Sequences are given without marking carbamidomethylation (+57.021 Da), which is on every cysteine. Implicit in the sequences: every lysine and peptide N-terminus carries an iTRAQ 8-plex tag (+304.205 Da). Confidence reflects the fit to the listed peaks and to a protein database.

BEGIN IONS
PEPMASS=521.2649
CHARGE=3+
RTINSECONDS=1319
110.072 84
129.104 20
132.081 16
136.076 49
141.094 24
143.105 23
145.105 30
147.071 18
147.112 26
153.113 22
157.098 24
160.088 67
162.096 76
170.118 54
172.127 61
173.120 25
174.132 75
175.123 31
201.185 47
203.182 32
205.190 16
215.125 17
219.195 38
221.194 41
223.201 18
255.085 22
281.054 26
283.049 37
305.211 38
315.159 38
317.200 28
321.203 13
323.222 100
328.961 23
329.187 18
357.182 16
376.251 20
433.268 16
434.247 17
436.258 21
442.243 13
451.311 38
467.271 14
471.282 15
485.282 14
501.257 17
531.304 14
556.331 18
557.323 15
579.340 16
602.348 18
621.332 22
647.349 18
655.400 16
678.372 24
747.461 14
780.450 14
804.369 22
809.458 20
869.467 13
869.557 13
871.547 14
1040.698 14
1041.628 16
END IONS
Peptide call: MGQHSDLQWR [90%]
Theoretical neutral mass: 1560.7774 Da; Mass error: -2.9 ppm; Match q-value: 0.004; Species: Felis catus; Precursor neutral mass: 1560.773 Da; Order not fixed by the main ion series: G2-Q3, H4-D6, L7-R10
Assignments:
110.072: imm. H
305.211: cleaved tag
621.332: b3
436.258: b1
602.348: y4

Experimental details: Sampled organism(s): Felis catus. Enzymatic digestion was performed using trypsin. Which instrument? TripleTOF 5600.